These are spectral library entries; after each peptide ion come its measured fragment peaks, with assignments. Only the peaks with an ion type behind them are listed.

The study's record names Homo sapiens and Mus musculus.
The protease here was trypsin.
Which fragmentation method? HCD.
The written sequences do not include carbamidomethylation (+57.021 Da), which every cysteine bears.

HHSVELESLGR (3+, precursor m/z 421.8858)
110.071 | 1000 imm(H)
158.092 | 99 y1-NH3
175.119 | 590 y1
232.141 | 196 y2
275.126 | 164 b2
324.166 | 192 internal HSV
345.222 | 124 y3
432.257 | 395 y4
461.225 | 101 b4
561.300 | 232 y5
590.269 | 238 b5
674.387 | 129 y6
P(correct): 99%

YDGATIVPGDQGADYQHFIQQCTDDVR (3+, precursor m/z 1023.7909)
110.071 | 20 imm(H)
136.075 | 65 imm(Y)
175.119 | 35 y1
187.143 | 16 internal TI-CO
215.139 | 24 internal TI
244.093 | 22 internal DQ
274.187 | 173 y2
279.097 | 30 b2
336.118 | 60 b3
345.141 | 19 internal DGAT
379.160 | 18 a4
389.214 | 30 y3
407.154 | 36 b4
490.192 | 55 b5-H2O
508.205 | 31 b5
603.276 | 83 b6-H2O
621.286 | 40 b6
692.359 | 18 a7
702.350 | 48 b7-H2O
720.358 | 24 b7
765.317 | 31 y6
893.370 | 43 y7
976.927 | 32 y16 2+
1021.438 | 87 y8
1032.447 | 75 y17-NH3 2+
1040.965 | 42 y17 2+
1126.974 | 51 y19 2+
1134.513 | 61 y9
1166.508 | 45 y20-H2O 2+
1167.008 | 92 y20-NH3 2+
1175.509 | 1000 y20 2+
1216.520 | 64 y21-NH3 2+
1225.043 | 224 y21 2+
1281.586 | 115 y10
1332.116 | 35 y23 2+
1418.649 | 62 y11
1546.718 | 18 y12
1709.761 | 48 y13
P(correct): 99%